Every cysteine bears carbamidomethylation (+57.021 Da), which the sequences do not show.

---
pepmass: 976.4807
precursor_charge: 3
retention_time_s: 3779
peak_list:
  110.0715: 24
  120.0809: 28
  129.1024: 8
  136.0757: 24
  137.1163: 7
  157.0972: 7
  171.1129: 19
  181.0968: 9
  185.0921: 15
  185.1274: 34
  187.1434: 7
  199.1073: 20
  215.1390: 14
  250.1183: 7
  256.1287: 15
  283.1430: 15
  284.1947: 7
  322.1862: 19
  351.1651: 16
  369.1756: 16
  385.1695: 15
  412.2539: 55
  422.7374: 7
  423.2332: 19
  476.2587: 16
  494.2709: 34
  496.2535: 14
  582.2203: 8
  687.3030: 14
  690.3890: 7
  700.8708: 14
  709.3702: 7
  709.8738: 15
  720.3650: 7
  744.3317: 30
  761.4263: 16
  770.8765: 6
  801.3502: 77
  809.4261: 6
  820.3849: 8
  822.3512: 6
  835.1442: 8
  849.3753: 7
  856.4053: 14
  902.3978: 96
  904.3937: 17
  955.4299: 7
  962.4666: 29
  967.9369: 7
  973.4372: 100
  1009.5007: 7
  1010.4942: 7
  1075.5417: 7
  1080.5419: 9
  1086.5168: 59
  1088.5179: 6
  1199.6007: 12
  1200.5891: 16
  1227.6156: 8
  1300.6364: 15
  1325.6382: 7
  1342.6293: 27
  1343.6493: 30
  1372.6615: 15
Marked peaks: 110.0715 = immonium H; 120.0809 = immonium F; 171.1129 = internal VA; 181.0968 = internal PT-H2O; 185.1274 = b(2); 187.1434 = internal TL-CO; 199.1073 = internal PT; 215.1390 = internal TL; 284.1947 = y(2); 322.1862 = b(3); 412.2539 = y(4); 422.7374 = b(9)-H2O++; 423.2332 = b(4); 476.2587 = b(5)-H2O; 494.2709 = b(5); 496.2535 = b(10)-H2O++; 687.3030 = y(6); 690.3890 = b(7); 744.3317 = y(7); 761.4263 = b(8); 770.8765 = b(15)++; 801.3502 = y(8); 902.3978 = y(9); 955.4299 = y(10)-H2O; 973.4372 = y(10); 1009.5007 = b(10); 1080.5419 = b(11); 1086.5168 = y(11); 1199.6007 = y(12); 1227.6156 = b(12); 1300.6364 = y(13); 1342.6293 = b(13)
Likeliest peptide: AIHTAPVATM[+15.9949]AFDPTSTLLATGGCDGAVR[+10.0083], probability 99%
Error: +0.3 ppm; Matched intensity: 68%; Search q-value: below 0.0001; Source protein: Transducin beta-like protein 3 (TBL3, Q12788); Organism: Homo sapiens; Observed mass: 2926.420 Da

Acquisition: Sample organism: Homo sapiens. Recorded for this sample: strain: HEK293T; material: nuclear extract pull-down; extract: mononucleosome pull-down, in-gel digest; bait: H2AK119ub1 mononucleosome and unmodified H2A mononucleosome mixed. Proteins were proteolysed with trypsin. Mass spectrometer: Q Exactive. Fragmentation method: HCD.